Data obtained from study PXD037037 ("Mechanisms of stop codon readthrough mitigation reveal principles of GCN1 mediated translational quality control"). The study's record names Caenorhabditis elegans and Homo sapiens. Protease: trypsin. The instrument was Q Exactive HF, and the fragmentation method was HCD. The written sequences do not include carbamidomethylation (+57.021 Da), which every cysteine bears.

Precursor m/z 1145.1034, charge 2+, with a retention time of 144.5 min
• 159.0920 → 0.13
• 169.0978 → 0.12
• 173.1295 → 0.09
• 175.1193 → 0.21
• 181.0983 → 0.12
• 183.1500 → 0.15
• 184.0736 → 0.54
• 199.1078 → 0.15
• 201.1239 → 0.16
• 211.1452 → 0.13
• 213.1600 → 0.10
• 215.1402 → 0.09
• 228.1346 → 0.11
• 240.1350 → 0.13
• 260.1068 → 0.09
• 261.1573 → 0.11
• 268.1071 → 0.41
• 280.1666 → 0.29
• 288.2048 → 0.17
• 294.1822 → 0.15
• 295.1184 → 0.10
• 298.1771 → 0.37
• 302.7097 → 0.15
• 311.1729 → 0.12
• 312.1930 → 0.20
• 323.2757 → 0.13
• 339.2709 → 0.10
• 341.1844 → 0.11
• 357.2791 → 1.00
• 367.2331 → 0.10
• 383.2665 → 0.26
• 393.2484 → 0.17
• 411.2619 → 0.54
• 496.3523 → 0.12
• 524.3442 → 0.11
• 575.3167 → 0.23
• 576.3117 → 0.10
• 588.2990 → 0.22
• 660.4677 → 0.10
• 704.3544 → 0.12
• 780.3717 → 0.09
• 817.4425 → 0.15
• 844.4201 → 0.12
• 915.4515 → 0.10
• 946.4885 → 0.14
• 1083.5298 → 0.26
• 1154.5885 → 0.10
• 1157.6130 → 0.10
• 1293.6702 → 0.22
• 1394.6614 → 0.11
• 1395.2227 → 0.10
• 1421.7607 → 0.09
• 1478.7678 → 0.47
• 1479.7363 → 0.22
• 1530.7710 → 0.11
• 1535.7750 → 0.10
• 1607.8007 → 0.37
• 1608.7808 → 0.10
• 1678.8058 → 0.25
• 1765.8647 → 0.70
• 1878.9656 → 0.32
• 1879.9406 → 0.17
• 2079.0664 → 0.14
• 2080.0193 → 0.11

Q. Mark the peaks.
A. 175.1193 (y_1 +R), 288.2048 (y_2 +L), 575.3167 (y_5 +GTE), 704.3544 (y_6 +E), 817.4425 (y_7 +L), 946.4885 (y_8 +E), 1293.6702 (y_11 +FSL), 1478.7678 (y_13 +GQ), 1607.8007 (y_14 +E), 1765.8647 (y_16 +SA), 1878.9656 (y_17 +I), 2079.0664 (y_19 +TV), 211.1452 (b_2 +IP), 312.1930 (b_3 +T), 411.2619 (b_4 +V), 524.3442 (b_5 +I), 294.1822 (b_3-H2O), 393.2484 (b_4-H2O), 183.1500 (a_2), 383.2665 (a_4), 496.3523 (a_5), 280.1666 (internal PTV-H2O), 298.1771 (internal PTV)

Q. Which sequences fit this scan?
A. IPTVISAEGQFSLELEGTELR, confident

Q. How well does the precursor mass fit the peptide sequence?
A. We calculate m/z 1145.1023, so the error is +1.0 ppm.

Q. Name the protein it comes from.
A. Vitellogenin-2 (vit-2, P05690, Caenorhabditis elegans), residues 848 to 868.